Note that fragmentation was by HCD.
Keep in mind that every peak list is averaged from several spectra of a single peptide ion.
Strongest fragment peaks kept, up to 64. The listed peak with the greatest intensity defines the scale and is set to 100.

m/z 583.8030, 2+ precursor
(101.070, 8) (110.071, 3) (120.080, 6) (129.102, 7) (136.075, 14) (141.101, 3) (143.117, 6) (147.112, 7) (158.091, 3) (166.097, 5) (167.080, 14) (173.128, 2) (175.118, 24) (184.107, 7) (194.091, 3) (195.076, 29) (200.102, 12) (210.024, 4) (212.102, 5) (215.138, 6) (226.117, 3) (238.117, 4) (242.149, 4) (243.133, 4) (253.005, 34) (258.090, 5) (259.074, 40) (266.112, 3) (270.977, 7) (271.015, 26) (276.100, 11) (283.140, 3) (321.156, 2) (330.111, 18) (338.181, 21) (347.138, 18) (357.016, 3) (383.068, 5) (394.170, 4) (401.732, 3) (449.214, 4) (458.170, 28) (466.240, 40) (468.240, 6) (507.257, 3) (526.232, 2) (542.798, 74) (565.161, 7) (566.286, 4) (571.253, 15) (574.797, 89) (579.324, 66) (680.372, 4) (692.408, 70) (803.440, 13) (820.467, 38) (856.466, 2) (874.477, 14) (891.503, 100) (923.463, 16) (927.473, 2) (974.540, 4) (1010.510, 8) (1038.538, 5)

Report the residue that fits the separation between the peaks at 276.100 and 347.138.
A residue mass of 71.037, that of alanine (A), matches the observed gap of 71.038.

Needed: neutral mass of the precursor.
1165.591 Da = 2 × (m/z − 1.00728).

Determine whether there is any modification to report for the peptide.
Yes, the peptide bears oxidation on M2.

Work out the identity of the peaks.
{"y1": 175.118, "y2": 338.181, "y3": 466.240, "y4": 579.324, "y5": 692.408, "y6": 820.467, "y7": 891.503, "y8": 1038.538, "b2": 276.100, "b3": 347.138, "y1-NH3": 158.091, "y2-NH3": 321.156, "y3-NH3": 449.214, "y6-NH3": 803.440, "y7-NH3": 874.477, "y8-CH4SO": 974.540, "b2-CH4SO": 212.102, "b2-H2O": 258.090, "b2-NH3": 259.074, "b3-CH4SO": 283.140, "b3-NH3": 330.111, "b4-NH3": 458.170, "b5-NH3": 571.253, "a1": 101.070, "parent-H2O^2": 574.797, "int AQ": 200.102, "int QL": 242.149, "imm. Y": 136.075}

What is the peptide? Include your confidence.
QM[Oxidation]AQLLQYR (confident)

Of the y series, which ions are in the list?
y1, y2, y3, y4, y5, y6, y7 and y8.

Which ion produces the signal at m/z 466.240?
m/z 466.240 is identified as y3, representing the last 3 residues (QYR), charge 1+.

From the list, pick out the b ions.
b2 and b3.